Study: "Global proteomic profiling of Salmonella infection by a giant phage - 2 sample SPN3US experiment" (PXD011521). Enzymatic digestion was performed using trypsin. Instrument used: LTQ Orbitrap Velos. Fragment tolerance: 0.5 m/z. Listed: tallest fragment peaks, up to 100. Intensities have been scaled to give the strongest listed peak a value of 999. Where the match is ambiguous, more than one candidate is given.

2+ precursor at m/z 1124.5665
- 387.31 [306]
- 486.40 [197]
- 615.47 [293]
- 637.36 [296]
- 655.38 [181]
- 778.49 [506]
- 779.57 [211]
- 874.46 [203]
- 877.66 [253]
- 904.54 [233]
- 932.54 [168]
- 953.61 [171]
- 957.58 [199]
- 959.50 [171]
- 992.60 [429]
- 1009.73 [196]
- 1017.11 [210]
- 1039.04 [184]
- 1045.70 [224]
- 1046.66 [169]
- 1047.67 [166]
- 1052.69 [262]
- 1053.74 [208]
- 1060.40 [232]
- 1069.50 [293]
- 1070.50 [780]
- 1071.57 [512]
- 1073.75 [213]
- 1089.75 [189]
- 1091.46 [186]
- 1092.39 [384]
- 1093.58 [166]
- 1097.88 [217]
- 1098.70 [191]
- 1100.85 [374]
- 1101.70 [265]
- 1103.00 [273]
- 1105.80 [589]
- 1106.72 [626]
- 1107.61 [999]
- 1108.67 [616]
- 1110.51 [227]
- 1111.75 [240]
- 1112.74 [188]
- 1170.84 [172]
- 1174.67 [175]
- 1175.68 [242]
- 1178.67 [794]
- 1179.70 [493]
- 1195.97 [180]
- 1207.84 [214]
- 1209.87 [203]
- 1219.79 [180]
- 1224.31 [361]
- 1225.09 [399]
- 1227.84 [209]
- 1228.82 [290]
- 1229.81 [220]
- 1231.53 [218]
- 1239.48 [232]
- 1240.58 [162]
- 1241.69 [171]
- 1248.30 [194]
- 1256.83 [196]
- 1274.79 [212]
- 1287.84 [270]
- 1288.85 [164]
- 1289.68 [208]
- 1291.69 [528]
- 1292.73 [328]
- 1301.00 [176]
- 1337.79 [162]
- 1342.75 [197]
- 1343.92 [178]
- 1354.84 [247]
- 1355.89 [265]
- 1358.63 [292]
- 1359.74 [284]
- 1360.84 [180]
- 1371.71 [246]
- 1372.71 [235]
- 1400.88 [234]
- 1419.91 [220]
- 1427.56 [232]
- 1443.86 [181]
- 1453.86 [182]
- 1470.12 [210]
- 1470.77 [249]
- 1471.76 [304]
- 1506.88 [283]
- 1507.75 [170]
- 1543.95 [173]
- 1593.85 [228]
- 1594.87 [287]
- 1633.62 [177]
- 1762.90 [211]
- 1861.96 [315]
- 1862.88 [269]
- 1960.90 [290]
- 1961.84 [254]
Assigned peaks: 387.31 y3, 486.40 y4, 615.47 y5, 778.49 y6, 877.66 y7, 992.60 y8, 1107.61 y9, 1178.67 y10, 1291.69 y11, 1419.91 y12, 1506.88 y13, 1593.85 y14, 655.38 b6, 957.58 b9, 1070.50 b10, 1371.71 b13, 1470.77 b14, 1762.90 b16, 1861.96 b17, 1960.90 b18, 637.36 b6-18, 779.57 y6 13C, 1071.57 b10 13C, 1108.67 y9 13C, 1179.70 y10 13C, 1292.73 y11 13C, 1372.71 b13 13C, 1507.75 y13 13C, 1862.88 b17 13C, 1961.84 b18 13C
Sequences that fit:
- [+26.0157]-LDLDTASSQLADDVYEVVLR | 75%
Neutral mass: 2247.118 Da